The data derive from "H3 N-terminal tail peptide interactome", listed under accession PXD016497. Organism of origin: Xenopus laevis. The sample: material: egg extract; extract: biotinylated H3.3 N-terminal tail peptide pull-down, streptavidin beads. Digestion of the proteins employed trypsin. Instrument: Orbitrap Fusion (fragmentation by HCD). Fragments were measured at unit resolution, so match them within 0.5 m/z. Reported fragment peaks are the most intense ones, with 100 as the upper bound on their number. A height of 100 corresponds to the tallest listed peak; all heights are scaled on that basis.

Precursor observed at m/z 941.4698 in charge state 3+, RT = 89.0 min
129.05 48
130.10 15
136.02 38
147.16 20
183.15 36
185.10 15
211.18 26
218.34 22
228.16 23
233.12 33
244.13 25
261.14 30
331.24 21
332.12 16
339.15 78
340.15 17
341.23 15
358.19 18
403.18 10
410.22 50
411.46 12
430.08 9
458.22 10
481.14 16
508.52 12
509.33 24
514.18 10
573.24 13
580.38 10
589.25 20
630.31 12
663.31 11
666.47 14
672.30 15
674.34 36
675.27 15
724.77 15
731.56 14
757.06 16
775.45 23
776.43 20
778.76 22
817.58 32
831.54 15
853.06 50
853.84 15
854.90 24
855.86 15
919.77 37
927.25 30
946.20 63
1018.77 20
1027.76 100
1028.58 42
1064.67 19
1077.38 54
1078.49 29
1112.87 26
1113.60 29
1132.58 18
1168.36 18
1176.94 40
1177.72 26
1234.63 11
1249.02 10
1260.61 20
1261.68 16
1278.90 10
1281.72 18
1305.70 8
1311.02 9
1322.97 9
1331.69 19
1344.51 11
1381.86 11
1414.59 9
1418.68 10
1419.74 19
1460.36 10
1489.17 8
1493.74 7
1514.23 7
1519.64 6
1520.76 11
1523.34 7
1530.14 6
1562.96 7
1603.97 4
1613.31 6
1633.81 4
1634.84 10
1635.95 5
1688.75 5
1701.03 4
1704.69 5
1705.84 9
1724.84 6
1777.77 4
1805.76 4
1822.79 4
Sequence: MEPLQAVYSVANTSAEEVKTPMDLAK
Match probability: 0.99
Alternatives: none close
Mods: none; Chemical formula: C122H200N30O42S2; Calculated monoisotopic mass: 2821.3878 Da; Precursor error: -0.1 ppm; Intensity explained: 43%; Bond coverage: 18 of 25; Order not fixed by the main ion series: M1-E2, S9-V10, E16-K19, P21-D23
Ion assignments: 147.16 = y1; 218.34 = y2; 331.24 = y3; 674.34 = y6; 775.45 = y7; 1260.61 = y11; 1331.69 = y12; 666.47 = y12(2+); 1418.68 = y13; 1519.64 = y14; 1633.81 = y15; 817.58 = y15(2+); 1704.69 = y16; 853.06 = y16(2+); 946.20 = y18(2+); 1027.76 = y19(2+); 1077.38 = y20(2+); 1112.87 = y21(2+); 1176.94 = y22(2+); 1281.72 = y24(2+); 854.90 = y24(3+); 261.14 = b2; 358.19 = b3; 1562.96 = b15; 129.05 = y1-H2O; 1113.60 = y10-H2O; 233.12 = a2; 136.02 = imm Y; 675.27 = y6+i; 1261.68 = y11+i